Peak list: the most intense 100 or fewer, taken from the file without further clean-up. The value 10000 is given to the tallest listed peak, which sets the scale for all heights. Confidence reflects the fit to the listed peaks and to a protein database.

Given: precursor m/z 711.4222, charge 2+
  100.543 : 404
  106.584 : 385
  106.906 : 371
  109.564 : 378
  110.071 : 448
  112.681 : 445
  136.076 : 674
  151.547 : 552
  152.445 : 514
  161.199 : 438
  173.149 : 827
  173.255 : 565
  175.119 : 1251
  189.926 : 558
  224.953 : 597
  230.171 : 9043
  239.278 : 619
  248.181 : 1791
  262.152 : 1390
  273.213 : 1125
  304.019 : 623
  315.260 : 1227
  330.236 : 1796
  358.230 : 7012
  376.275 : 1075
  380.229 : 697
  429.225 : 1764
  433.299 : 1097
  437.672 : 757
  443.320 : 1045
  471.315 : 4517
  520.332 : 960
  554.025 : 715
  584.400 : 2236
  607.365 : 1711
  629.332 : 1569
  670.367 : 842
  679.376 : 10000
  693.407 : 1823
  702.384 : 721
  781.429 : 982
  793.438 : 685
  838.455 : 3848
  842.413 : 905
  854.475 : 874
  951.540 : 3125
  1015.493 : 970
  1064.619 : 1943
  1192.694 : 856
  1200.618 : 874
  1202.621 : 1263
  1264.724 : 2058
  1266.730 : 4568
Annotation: 376.275 y1 +K(tmt); 433.299 y2 +G; 520.332 y3 +S; 607.365 y4 +S; 781.429 y6 +SS; 838.455 y7 +G; 951.540 y8 +L; 1064.619 y9 +I; 358.230 b1 +(tmt)-Q; 471.315 b2 +I; 584.400 b3 +L; 330.236 a1; 443.320 a2; 230.171 tag ion
Interpretation: (tmt)-QILGSSSSGK(tmt)
Posterior probability: 0.99
Formula: C55[13C]8H110N14[15N]2O20; Precursor error: +0.5 ppm; Explained intensity: 46%; Bond coverage: 8 of 9; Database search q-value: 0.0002; Neutral mass: 1420.830 Da

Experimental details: Origin (species): Canis lupus familiaris. Experimental condition: strain: MDCK-II. Digest: trypsin. Which instrument? Orbitrap Fusion Lumos.